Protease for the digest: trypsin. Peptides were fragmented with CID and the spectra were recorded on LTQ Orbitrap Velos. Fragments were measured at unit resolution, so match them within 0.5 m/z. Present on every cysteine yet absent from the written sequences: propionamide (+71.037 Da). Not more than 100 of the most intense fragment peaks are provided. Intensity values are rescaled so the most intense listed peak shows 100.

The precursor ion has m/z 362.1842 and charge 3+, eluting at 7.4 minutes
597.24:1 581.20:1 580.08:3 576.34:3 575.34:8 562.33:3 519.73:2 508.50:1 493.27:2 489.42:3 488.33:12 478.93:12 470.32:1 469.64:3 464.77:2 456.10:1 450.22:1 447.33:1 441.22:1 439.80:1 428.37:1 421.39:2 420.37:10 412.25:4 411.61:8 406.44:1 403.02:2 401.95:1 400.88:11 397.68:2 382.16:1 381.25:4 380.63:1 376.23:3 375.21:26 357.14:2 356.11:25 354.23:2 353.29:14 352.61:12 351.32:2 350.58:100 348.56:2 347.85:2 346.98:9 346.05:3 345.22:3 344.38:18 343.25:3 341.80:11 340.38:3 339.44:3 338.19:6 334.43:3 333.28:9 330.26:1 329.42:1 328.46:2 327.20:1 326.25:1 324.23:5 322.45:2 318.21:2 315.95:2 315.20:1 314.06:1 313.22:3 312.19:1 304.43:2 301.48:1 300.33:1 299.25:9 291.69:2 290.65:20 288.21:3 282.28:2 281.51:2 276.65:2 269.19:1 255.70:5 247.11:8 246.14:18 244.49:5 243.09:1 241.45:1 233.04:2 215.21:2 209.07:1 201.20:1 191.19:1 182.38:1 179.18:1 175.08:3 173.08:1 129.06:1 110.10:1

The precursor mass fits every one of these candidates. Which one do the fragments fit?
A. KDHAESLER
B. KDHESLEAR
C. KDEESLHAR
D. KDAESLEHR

Option B, KDHESLEAR. Matched ions (b and y): 13 for A, 18 for B, 10 for C and 9 for D.

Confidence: secure
Marked peaks:
- y3, 375.21
- y2, 246.14
- y6²⁺, 352.61
- y8²⁺, 478.93
- y4, 488.33
- b7²⁺, 420.37
- b5²⁺, 299.25
- y5, 575.34
- b4²⁺, 255.70
- b3, 381.25
- y1, 175.08
- y5²⁺, 288.21
- y3 isotope, 376.23
- y5 isotope, 576.34
- y4 isotope, 489.42
- b3 isotope, 382.16